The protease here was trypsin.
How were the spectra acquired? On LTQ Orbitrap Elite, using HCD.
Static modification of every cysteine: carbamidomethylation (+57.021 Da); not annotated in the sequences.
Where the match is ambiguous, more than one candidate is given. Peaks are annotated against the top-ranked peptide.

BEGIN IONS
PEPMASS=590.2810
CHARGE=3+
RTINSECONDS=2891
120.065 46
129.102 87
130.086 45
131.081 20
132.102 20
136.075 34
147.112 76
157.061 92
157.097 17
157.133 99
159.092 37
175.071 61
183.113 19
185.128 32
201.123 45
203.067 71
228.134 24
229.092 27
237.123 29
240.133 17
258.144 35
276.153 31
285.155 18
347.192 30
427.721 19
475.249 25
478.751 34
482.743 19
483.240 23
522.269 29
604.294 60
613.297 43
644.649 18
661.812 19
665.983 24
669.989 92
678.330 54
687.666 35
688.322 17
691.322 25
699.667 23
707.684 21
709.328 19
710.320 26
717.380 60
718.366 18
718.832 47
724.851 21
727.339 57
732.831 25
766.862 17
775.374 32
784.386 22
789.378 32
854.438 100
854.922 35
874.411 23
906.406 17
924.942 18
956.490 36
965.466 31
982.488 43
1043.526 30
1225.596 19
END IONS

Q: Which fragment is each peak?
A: y1 = 147.112; y2 = 276.153; y3 = 347.192; y4 = 475.249; y5 = 604.294; y6 = 717.380; y7 = 854.438; y7++ = 427.721; y8 = 982.488; y10 = 1225.596; y10++ = 613.297; y12++ = 727.339; b2 = 203.067; y1-H2O = 129.102; y1-NH3 = 130.086; y2-H2O = 258.144; y8-NH3 = 965.466; y8-H2O++ = 482.743; y8-NH3++ = 483.240; y11-NH3++ = 661.812; y12-NH3++ = 718.832; y13-NH3++ = 775.374; a2 = 175.071; internal-IN = 228.134; internal-NN = 229.092; immonium W = 159.092

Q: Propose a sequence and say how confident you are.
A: SDINNGWQHLEQAEK [secure]

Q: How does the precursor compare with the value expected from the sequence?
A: Referenced to the computed m/z of 590.2798, the error is +2.0 ppm.

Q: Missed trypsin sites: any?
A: Zero missed sites.